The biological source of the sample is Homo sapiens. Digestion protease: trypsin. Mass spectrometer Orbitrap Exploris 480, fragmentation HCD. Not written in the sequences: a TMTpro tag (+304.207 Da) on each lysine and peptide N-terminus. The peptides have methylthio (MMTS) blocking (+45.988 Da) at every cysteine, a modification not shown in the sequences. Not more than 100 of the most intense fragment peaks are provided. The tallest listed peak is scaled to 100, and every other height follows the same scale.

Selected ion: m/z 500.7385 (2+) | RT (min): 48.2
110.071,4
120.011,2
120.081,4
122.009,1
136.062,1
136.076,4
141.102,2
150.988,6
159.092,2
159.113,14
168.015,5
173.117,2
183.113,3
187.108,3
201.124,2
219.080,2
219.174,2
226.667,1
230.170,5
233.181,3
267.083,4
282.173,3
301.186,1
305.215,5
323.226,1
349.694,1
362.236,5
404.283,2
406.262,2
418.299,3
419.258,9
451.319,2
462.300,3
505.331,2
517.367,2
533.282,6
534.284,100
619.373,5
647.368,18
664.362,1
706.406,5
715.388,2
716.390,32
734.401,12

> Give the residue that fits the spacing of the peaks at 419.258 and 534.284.
The gap equals 115.026 and corresponds to aspartate (D), which has a residue mass of 115.027.

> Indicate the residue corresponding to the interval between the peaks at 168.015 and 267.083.
The difference is 99.068, which corresponds to valine (V), residue mass 99.068.

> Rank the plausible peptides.
GGDISVC (99%)

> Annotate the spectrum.
168.015 is y1; 267.083 is y2; 362.236 is b1; 419.258 is b2; 534.284 is b3; 647.368 is b4; 734.401 is b5; 716.390 is b5-H2O; 619.373 is a4; 706.406 is a5; 159.113 is internal SV-CO; 183.113 is internal IS-H2O; 187.108 is internal SV; 201.124 is internal IS; 305.215 is tag ion

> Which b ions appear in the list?
b1, b2, b3, b4 and b5.

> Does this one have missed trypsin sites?
No, none.

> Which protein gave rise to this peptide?
Cytochrome c oxidase subunit 6B1 (COX6B1, P14854), residues 48 to 54.